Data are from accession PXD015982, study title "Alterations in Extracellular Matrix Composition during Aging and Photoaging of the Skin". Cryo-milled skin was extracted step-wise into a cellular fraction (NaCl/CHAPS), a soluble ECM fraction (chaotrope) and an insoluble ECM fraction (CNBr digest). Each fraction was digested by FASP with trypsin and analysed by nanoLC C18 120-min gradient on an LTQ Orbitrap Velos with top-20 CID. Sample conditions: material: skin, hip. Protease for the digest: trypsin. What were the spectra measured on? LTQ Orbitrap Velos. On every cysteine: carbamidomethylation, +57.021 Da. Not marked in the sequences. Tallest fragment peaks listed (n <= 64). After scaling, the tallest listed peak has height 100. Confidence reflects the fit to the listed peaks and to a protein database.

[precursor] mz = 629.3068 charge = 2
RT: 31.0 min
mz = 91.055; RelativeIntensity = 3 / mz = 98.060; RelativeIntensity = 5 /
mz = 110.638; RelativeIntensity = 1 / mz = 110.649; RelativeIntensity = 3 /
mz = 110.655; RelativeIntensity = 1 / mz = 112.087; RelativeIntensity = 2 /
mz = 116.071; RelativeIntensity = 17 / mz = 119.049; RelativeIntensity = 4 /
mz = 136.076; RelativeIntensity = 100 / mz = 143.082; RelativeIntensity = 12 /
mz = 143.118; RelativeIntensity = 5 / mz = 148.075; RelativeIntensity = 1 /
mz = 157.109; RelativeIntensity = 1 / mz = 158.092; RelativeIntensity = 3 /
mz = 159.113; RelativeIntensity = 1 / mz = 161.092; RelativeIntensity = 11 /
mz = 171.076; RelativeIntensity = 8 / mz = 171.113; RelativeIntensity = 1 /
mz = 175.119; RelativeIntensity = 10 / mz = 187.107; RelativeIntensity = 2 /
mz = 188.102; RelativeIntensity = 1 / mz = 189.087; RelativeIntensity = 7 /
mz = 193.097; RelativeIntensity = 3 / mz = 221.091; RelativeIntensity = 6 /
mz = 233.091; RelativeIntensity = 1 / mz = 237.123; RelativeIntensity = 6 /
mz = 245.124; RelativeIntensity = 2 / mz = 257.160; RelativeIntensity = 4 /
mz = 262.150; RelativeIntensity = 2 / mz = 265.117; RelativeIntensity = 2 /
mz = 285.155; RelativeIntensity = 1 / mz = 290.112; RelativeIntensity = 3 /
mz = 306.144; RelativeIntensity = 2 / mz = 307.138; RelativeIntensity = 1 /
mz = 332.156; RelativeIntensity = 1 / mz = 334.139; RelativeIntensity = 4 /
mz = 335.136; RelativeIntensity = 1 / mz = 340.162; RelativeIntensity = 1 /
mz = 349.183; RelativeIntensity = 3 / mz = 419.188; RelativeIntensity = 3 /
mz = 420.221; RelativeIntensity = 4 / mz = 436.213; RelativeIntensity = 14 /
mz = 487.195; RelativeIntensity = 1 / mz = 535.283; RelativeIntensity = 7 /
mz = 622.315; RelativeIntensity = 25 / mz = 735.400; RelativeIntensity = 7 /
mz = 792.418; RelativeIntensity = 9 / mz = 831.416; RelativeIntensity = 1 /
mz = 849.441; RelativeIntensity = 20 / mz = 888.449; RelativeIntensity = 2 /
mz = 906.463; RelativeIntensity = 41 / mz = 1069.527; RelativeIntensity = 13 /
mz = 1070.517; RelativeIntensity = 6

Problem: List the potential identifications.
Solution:
1. STYGGGLSVSSSR [secure]

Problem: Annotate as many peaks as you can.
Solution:
| m/z | ion |
|---|---|
| 175.119 | y1 |
| 262.150 | y2 |
| 349.183 | y3 |
| 436.213 | y4 |
| 535.283 | y5 |
| 622.315 | y6 |
| 735.400 | y7 |
| 792.418 | y8 |
| 849.441 | y9 |
| 906.463 | y10 |
| 1069.527 | y11 |
| 189.087 | b2 |
| 157.109 | y1-H2O |
| 158.092 | y1-NH3 |
| 245.124 | y2-NH3 |
| 332.156 | y3-NH3 |
| 419.188 | y4-NH3 |
| 888.449 | y10-H2O |
| 171.076 | b2-H2O |
| 334.139 | b3-H2O |
| 161.092 | a2 |
| 143.118 | int GL-CO |
| 159.113 | int SV-CO |
| 171.113 | int GL |
| 187.107 | int SV |
| 193.097 | int YG-CO |
| 221.091 | int YG |
| 237.123 | int TY-CO |
| 265.117 | int TY |
| 285.155 | int GGGL |
| 335.136 | int YGGG |
| 112.087 | imm. R-NH3 |
| 136.076 | imm. Y |

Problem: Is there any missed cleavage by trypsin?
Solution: Missed sites: 0.

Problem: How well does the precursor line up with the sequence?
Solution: By calculation the m/z is 629.3071, which means an error of -0.5 ppm.